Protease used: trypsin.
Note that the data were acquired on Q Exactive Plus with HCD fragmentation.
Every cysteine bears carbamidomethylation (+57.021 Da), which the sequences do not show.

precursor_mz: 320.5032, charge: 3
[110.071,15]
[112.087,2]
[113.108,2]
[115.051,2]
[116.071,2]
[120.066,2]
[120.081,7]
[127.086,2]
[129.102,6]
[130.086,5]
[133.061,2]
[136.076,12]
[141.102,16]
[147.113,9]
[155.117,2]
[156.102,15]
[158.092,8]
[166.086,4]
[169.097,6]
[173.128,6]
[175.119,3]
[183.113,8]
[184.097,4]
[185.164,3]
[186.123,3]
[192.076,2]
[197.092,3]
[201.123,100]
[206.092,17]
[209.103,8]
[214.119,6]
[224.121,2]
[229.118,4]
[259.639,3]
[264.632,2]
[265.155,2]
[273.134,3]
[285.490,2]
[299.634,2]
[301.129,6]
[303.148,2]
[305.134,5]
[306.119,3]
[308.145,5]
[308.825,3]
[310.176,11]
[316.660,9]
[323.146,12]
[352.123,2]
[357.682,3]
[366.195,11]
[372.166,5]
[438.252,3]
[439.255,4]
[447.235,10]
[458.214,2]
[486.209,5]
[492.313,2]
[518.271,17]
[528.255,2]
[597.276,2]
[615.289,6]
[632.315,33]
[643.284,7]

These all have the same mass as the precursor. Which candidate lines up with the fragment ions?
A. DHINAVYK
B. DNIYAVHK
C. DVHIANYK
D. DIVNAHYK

D
Matched b and y fragment ions: 2 for A, 1 for B, 2 for C and 10 for D.

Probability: 0.99
Peak annotations:
m/z 110.071: H immonium
m/z 129.102: y1-H2O
m/z 130.086: y1-NH3
m/z 136.076: Y immonium
m/z 147.113: y1
m/z 186.123: internal VN-CO
m/z 201.123: a2
m/z 209.103: internal AH
m/z 214.119: internal VN
m/z 224.121: y3++
m/z 229.118: b2
m/z 259.639: y4++
m/z 273.134: internal HY-CO
m/z 301.129: internal HY
m/z 308.145: y5-NH3++
m/z 310.176: y2
m/z 316.660: y5++
m/z 323.146: internal NAH
m/z 357.682: y6-NH3++
m/z 366.195: y6++
m/z 372.166: internal AHY
m/z 447.235: y3
m/z 486.209: internal NAHY
m/z 518.271: y4
m/z 615.289: y5-NH3
m/z 632.315: y5